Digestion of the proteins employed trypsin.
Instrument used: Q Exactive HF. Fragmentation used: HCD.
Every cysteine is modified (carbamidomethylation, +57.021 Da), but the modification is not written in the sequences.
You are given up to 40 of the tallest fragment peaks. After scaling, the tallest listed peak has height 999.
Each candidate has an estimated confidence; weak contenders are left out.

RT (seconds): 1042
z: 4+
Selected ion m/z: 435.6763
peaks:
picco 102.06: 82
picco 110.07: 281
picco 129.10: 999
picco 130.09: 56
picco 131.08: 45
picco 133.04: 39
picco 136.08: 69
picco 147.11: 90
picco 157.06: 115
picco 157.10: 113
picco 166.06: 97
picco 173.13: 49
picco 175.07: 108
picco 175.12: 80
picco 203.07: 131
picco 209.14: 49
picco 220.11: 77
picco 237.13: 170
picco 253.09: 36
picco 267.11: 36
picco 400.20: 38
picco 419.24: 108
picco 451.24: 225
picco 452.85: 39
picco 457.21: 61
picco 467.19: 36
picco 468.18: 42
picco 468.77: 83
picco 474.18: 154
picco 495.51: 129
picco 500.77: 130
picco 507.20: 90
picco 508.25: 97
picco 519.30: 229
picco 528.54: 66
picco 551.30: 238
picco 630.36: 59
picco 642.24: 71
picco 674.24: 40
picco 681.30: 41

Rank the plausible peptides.
GVVHDDM(+15.99)ECSHYM(+15.99)K
Probability: 99%

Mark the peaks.
102.06 imm E | 110.07 imm H | 129.10 a2 | 130.09 y1-NH3 | 133.04 imm C(cam) | 136.08 imm Y | 147.11 y1 | 157.10 b2 | 209.14 int. VH-CO | 237.13 int. VH | 253.09 int. HD | 457.21 y3 | 467.19 int. VHDD | 495.51 y11+++ | 508.25 b5 | 528.54 y12+++ | 642.24 b11++ | 674.24 y10++ | 681.30 y5

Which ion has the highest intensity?
That's a2 at m/z 129.10, in other words the first 2 residues (GV), charge 1+, minus CO.

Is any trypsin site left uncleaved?
Missed sites: 0.

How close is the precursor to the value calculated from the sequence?
theoretical_mz=435.6760; error=+0.7 ppm.

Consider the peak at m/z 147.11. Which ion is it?
The peak at m/z 147.11 is assigned to y1, which represents the last residue (K), charge 1+.